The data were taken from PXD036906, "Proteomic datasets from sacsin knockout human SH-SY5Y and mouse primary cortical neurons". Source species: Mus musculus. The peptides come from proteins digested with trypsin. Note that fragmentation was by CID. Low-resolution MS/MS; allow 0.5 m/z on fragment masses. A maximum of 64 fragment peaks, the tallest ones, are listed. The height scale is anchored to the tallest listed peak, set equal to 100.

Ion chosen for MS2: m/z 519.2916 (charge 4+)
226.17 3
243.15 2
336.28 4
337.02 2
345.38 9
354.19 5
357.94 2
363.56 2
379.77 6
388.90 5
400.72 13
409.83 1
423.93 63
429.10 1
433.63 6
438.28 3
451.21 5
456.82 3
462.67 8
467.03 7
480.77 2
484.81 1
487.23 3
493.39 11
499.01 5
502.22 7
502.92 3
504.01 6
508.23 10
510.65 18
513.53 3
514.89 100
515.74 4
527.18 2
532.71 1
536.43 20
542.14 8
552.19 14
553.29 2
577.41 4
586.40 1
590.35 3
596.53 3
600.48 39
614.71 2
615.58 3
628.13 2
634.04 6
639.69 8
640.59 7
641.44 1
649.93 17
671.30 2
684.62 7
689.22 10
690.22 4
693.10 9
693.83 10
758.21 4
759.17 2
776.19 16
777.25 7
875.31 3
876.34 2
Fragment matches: 345.38 = y5++ or b1 | 423.93 = b4++ | 438.28 = y7++ | 451.21 = y3 | 493.39 = y8-H2O++ | 508.23 = b10+++ | 514.89 = precursor-H2O++++ | 536.43 = b6++ | 552.19 = y4 | 553.29 = y4 13C | 600.48 = b7++ | 614.71 = y10++ | 649.93 = b8++ | 689.22 = y5 | 690.22 = y5 13C | 693.83 = b9++ | 776.19 = y6 | 777.25 = y6 13C | 875.31 = y7 | 876.34 = y7 13C
Assignment: [TMT6plex]-DSGK[TMT6plex]PQQVSHTYIR (almost certain)
Modified residues: a TMT 6/10/11-plex tag on the N-terminus and a TMT 6/10/11-plex tag on K4 | Intensity explained: 64% | Protein's organism: Mus musculus | Observed mass: 2073.137 Da | Stretches of unproven order: D1-K4, P5-Q6, Y12-R14